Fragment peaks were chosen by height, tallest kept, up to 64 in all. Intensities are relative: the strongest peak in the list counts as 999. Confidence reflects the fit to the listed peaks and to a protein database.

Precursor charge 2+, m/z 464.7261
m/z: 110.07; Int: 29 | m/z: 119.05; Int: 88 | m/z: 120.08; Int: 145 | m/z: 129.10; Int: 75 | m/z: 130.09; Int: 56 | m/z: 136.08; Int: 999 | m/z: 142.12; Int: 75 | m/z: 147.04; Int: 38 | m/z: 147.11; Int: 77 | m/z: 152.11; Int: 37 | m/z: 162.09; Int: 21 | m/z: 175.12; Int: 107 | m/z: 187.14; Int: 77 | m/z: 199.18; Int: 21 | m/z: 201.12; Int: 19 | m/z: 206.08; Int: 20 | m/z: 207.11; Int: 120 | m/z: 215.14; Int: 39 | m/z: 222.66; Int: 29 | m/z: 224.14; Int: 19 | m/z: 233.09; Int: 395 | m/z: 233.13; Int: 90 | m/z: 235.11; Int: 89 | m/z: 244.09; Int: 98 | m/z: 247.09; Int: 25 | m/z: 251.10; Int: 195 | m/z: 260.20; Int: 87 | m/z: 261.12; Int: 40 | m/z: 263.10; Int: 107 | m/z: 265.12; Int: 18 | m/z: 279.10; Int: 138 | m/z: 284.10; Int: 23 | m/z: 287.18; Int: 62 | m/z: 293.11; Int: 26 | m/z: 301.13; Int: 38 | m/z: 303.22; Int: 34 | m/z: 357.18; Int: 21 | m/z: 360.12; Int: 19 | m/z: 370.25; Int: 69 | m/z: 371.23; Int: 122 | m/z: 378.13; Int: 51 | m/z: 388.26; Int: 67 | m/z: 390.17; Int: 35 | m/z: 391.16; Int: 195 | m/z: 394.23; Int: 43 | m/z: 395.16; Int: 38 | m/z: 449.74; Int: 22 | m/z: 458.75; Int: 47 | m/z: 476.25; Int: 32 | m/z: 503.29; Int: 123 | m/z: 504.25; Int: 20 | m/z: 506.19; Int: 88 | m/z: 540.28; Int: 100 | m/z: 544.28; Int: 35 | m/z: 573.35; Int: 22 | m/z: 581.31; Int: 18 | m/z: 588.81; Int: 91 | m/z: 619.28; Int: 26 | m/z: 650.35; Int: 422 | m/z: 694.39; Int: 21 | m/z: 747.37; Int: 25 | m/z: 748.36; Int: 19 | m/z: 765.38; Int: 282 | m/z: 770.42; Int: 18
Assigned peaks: y1 +K at 147.11, y2 +I at 260.20, y3 +Q at 388.26, y4 +D at 503.29, y5 +F at 650.35, y6 +D at 765.38, b2 +YD at 279.10, y1-H2O at 129.10, y1-NH3 at 130.09, y3-H2O at 370.25, y3-NH3 at 371.23, y6-H2O at 747.37, a2 at 251.10, internal-DF-CO at 235.11, internal-DQ at 244.09, internal-DF at 263.10, internal-DQI at 357.18, internal-DFD at 378.13, internal-FDQ at 391.16, internal-FDQI at 504.25, internal-DFDQ at 506.19, imm. F at 120.08, imm. Y at 136.08
Interpretation: YDFDQIK
Probability: 0.99
Alternative assignments: -
Elemental formula: C43H61N9O14; Monoisotopic mass: 927.4338 Da; Protein: WD repeat-containing protein 44 (WDR44, Q5JSH3); Location: 495-501; Organism: Homo sapiens

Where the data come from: The material is from Homo sapiens. How were the ions fragmented? By HCD.